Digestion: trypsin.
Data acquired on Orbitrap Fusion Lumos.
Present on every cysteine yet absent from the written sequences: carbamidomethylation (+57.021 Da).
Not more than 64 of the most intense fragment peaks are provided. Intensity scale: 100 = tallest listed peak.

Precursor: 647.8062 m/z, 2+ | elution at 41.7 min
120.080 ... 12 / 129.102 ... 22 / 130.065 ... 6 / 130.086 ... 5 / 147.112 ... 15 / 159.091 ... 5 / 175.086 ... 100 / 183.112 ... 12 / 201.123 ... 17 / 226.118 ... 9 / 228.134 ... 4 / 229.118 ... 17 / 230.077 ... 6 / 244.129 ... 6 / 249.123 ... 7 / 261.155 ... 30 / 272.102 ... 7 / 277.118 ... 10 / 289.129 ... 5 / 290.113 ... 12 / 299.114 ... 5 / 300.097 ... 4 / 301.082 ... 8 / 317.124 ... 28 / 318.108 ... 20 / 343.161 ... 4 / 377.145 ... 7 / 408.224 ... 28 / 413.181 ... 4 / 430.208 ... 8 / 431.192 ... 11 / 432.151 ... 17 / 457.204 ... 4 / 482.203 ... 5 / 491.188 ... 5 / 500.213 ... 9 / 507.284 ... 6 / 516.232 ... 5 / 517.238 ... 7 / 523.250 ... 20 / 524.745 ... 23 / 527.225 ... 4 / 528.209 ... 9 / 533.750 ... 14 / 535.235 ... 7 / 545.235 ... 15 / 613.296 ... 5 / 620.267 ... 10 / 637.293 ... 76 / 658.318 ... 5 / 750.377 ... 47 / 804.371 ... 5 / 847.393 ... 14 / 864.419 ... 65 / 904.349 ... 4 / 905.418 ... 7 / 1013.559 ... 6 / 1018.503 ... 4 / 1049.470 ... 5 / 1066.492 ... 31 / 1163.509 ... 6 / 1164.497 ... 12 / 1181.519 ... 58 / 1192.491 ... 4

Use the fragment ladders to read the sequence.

At charge 2+, a precursor m/z of 647.8062 gives a neutral mass of 1293.598 Da.

From the C-terminus, the y series, with water plus one proton (19.018) as its origin:
y1 147.112: +128.094 = K
y2 261.155: +114.043 = N
y3 408.224: +147.069 = F
y4 523.250: +115.026 = D
y5 637.293: +114.043 = N
y6 750.377: +113.084 = L/I
y7 864.419: +114.042 = N
y? 1066.492: +202.073 = perhaps A + M, or D + S (order unknown)
y? 1181.519: +115.027 = D
From the last y ion to the intact peptide (MH+): 113.09 = L/I

b-ion series, N-terminus onward, starting at 1.007 (a proton):
b2 229.118: +228.111 = perhaps D + L/I, or E + V, or M + P (order unknown)
b? 431.192: +202.074 = perhaps A + M, or D + S (order unknown)
b? 545.235: +114.043 = N
b? 658.318: +113.083 = L/I

What the steps support is LD{202.074}NLNDFNK; they leave the rest open. Read L as L or I.

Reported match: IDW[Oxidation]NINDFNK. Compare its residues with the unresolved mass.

202.074 = W[Oxidation] (calculated 202.074)
Calculated mass 1293.599 Da; observed 1293.598 Da.

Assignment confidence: 0.90
Ion assignments:
y5: 637.293
y7: 864.419
y9: 1181.519
y6: 750.377
y8: 1066.492
y2: 261.155
y3: 408.224
int W[Oxidation]N: 317.124
y8-18(2+): 524.745
y1-18: 129.102
y4: 523.250
int DW[Oxidation]: 318.108
int DW[Oxidation]N: 432.151
b2: 229.118
a2: 201.123
b4: 545.235
y1: 147.112
y7-17: 847.393
y8(2+): 533.750
imm. F: 120.080
int DW[Oxidation]-28: 290.113
y9-17: 1164.497
b3: 431.192
y5-17: 620.267
b4-17: 528.209
int W[Oxidation]NI: 430.208
a4: 517.238
int NDF: 377.145
y2-17: 244.129
int ND: 230.077
y9-18: 1163.509
b5: 658.318
y1-17: 130.086
imm. W: 159.091
y8-17: 1049.470
int W[Oxidation]N-28: 289.129
int NDFN: 491.188
int IND: 343.161
int NI: 228.134
b4-18: 527.225
int NIND: 457.204
b3-18: 413.181